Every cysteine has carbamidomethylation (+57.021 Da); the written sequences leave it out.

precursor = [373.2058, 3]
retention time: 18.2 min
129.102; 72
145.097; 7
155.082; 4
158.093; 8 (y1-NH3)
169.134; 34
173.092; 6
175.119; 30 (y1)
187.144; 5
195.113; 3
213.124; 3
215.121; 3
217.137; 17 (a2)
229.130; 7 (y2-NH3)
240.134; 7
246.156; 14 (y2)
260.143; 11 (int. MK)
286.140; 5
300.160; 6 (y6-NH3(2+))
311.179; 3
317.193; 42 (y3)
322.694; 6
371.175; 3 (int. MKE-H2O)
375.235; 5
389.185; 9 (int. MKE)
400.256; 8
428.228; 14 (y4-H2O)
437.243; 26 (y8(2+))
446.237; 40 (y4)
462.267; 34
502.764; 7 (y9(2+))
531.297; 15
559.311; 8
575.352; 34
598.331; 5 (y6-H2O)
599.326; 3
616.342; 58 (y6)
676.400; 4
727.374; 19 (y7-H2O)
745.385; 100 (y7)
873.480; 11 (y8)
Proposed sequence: LMKEGLEAAR
Confidence: 0.99
Runners-up: none in contention
PTMs: none
Formula: C47H84N14O15S
Precursor error: -0.5 ppm
Matched intensity: 61%
Bond coverage: 8 of 9
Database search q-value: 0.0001
Observed mass: 1116.596 Da
Stretches of unproven order: G5-L6

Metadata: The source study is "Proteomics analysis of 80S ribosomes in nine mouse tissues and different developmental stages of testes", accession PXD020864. Source organism: Mus musculus. The sample: material: liver; time: adult; extract: 80S ribosome (monosome) proteins. The proteins had been digested by trypsin. Instrument: Orbitrap Fusion Lumos (fragmentation by HCD).